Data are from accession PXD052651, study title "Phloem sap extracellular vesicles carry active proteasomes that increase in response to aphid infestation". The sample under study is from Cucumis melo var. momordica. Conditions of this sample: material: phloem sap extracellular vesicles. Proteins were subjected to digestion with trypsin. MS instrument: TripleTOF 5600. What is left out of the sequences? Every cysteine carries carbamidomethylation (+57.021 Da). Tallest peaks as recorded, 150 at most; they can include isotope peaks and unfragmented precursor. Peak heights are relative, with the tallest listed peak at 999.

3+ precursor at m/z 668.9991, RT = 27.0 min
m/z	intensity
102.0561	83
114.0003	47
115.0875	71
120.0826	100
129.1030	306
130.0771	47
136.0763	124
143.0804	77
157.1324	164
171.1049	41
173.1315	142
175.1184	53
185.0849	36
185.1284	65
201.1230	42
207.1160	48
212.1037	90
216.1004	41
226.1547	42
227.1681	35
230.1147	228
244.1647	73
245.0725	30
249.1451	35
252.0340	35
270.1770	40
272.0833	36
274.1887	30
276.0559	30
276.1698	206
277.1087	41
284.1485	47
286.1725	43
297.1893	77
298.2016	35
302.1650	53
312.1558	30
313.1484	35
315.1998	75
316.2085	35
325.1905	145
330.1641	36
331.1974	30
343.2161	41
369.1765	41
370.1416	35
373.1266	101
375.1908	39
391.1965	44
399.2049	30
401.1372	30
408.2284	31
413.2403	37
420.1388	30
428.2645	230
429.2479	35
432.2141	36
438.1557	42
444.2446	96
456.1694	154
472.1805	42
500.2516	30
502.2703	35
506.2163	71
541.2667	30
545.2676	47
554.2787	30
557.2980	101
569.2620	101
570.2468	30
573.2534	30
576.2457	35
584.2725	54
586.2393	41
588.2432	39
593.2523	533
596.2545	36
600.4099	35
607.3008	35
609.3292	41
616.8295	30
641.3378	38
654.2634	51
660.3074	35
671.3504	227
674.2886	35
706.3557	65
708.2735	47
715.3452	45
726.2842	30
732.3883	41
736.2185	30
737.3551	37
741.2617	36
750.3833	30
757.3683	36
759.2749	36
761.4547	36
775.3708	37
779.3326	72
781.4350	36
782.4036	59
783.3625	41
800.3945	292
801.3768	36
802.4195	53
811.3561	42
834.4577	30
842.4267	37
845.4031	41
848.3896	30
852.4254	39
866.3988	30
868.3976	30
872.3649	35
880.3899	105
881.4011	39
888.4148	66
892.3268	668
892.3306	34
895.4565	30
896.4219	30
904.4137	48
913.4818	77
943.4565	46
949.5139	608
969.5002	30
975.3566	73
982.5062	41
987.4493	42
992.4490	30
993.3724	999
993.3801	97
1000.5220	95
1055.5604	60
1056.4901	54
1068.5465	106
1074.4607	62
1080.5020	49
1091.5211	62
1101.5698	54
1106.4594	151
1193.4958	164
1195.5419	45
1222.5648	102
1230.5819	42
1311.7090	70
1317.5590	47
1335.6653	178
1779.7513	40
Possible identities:
1. ALIDSTSSETSLENEPGVR - very high, 99%
Molecular formula: C82H137N23O35
Share of listed intensity explained: 16%
Neutral mass: 2003.975 Da
Peak assignments: 175.1184 y1+, 274.1887 y2+, 428.2645 y4+, 557.2980 y5+, 671.3504 y6+, 800.3945 y7+, 913.4818 y8+, 1000.5220 y9+, 1101.5698 y10+, 1230.5819 y11+, 185.1284 b2+, 413.2403 b4+, 775.3708 b8+, 904.4137 b9+, 783.3625 y7-NH3+, 895.4565 y8-H2O+, 982.5062 y9-H2O+, 607.3008 y11-NH3++, 757.3683 b8-H2O+, 987.4493 b10-H2O+, 157.1324 a2+, 102.0561 Imm-E